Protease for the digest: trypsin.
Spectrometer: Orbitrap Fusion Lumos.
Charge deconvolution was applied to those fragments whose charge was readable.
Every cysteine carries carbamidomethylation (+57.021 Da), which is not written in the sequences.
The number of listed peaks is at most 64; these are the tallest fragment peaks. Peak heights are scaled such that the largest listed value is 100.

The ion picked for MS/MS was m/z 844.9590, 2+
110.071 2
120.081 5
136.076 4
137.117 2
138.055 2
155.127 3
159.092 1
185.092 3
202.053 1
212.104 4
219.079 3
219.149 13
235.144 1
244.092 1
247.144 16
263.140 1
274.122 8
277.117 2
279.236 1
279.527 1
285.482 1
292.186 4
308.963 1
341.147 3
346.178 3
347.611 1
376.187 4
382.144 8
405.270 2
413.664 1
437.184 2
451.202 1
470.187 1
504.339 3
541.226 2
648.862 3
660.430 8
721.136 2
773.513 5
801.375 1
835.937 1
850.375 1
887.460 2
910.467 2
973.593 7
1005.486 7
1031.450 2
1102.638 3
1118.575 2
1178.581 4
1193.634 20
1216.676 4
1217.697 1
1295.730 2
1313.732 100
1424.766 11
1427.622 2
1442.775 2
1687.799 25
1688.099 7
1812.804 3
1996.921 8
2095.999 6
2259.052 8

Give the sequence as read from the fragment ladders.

Charge 2+ and m/z 844.9590 put the neutral mass of the precursor at 1687.903 Da.

y ions, from the C-terminus, starting at water plus a proton (19.018):
y1 155.127: +136.109 = K(+8.01)
y2 292.186: +137.059 = H
y3 405.270: +113.084 = L/I
y4 504.339: +99.069 = V
y? 660.430: +156.091 = a gap (could be R, or G + V, in either order)
y? 773.513: +113.083 = L/I
y? 973.593: +200.080 = a gap (could be A + E, in either order)
y? 1102.638: +129.045 = E
y? 1216.676: +114.038 = N
y? 1313.732: +97.056 = P
y? 1442.775: +129.043 = E
Gap between the last y ion and the whole peptide (MH+): 246.14 = a gap (could be F + V, in either order)

With a proton (1.007) as the starting point, the b ladder from the N-terminus reads:
b2 247.144: +246.137 = a gap (could be F + V, in either order)
b3 376.187: +129.043 = E

These singly charged ions give only part of the sequence: (246.137 Da)EPNE(200.080 Da)L(156.091 Da)VLHK[Label:13C(6)15N(2)]. Each L may be isoleucine.

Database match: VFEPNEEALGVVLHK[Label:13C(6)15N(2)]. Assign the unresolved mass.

The gap of 246.137 is VF, calculated 246.137.
The gap of 200.080 is EA, calculated 200.080.
The gap of 156.091 is GV, calculated 156.090.
Total: 1687.902 Da calculated, 1687.903 Da from the precursor.

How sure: 99%
Labelled peaks: 110.07 (imm. H), 120.08 (imm. F), 137.12 (y1-H2O), 155.13 (y1), 212.10 (internal PN), 219.15 (a2), 244.09 (internal NE), 247.14 (b2), 277.12 (internal FE), 292.19 (y2), 341.15 (internal EPN), 376.19 (b3), 405.27 (y3), 470.19 (internal EPNE), 504.34 (y4), 541.23 (internal PNEEA), 648.86 (y12-NH3++), 660.43 (y6), 773.51 (y7), 973.59 (y9), 1102.64 (y10), 1216.68 (y11), 1295.73 (y12-H2O), 1313.73 (y12), 1424.77 (y13-H2O), 1442.78 (y13)